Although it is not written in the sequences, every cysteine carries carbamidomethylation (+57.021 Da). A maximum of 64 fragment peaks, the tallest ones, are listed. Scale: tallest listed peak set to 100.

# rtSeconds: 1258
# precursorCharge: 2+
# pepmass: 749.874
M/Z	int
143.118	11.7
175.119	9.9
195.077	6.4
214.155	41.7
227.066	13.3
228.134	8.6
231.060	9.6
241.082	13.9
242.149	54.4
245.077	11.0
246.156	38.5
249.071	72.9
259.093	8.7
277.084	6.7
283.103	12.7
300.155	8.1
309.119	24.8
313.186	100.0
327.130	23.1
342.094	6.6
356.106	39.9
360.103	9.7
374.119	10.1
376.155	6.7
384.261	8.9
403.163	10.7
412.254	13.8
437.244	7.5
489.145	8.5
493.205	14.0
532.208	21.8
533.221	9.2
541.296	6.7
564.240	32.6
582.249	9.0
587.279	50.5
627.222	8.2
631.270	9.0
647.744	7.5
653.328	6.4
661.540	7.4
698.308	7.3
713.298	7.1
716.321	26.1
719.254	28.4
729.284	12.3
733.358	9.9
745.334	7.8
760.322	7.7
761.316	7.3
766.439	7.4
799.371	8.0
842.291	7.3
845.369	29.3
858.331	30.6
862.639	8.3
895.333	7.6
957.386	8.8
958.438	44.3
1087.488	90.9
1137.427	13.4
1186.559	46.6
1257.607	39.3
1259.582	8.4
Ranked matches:
- (ac)-KAAVELEEPEDAR [medium]
- K(ac)AAVELEEPEDAR [very low]
From protein: Pre-mRNA-processing factor 6 (PRPF6, O94906); Position in protein: 408-420
Peak labels, taking the likeliest candidate: 143.118 = a1, 175.119 = y1, 214.155 = a2, 227.066 = internal-ED-18, 241.082 = internal-EE-18, 242.149 = b2, 245.077 = internal-ED, 246.156 = y2, 259.093 = internal-EE, 300.155 = internal-AVE, 313.186 = b3, 384.261 = a4, 412.254 = b4, 541.296 = b5, 587.279 = y5, 698.308 = y6-18, 716.321 = y6, 845.369 = y7, 958.438 = y8, 1087.488 = y9, 1186.559 = y10, 1257.607 = y11

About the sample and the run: Source organism: Homo sapiens. A COFRADIC protocol is applied to enrich ubiquitinated peptides from a native human Jurkat cell lysate and map endogenous ubiquitination sites without tagged ubiquitin or remnant antibodies. A single lysate was processed and its COFRADIC fractions were analysed separately by LC-MS/MS. Sample conditions: run type: fraction series; strain: Jurkat; material: cell lysate; extract: ubiquitinated peptides (COFRADIC enrichment); method: Q Exactive. Fragmentation type: HCD.